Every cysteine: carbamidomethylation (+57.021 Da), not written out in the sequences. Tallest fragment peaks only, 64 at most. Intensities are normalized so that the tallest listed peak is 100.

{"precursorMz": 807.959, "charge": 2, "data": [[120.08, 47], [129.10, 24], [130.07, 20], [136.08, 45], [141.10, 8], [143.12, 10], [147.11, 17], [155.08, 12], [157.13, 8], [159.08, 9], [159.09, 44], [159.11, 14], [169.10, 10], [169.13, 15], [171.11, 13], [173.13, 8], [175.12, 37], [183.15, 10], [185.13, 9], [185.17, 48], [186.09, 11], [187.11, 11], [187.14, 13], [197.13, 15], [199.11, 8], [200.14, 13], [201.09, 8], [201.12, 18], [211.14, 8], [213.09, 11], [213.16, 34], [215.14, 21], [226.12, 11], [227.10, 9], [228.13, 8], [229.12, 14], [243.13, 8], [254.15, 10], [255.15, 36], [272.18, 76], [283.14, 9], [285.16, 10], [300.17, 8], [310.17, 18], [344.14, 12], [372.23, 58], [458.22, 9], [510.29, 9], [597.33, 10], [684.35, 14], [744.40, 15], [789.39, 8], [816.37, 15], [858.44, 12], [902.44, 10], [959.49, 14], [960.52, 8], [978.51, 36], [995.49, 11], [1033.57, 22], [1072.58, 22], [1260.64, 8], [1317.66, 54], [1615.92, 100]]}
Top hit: VILDDVTLNFLPGAK
Estimated confidence: 0.60
Other possibilities: none
Measured neutral mass: 1613.903 Da
Fragment matches:
147.11	y1+
372.23	y4+
213.16	b2+
129.10	y1-H2O+
201.12	y2-NH3+
185.17	a2+
120.08	Imm-F

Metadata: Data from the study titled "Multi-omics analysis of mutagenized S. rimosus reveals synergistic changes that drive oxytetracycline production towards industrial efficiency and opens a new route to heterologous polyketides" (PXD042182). The sample was obtained from Streptomyces rimosus subsp. rimosus. Conditions of this sample: material: cells. enzyme=trypsin. The instrument in this experiment was Q Exactive HF. The peak lists were processed by MaxQuant, which moves fragments of known charge to their 1+ m/z.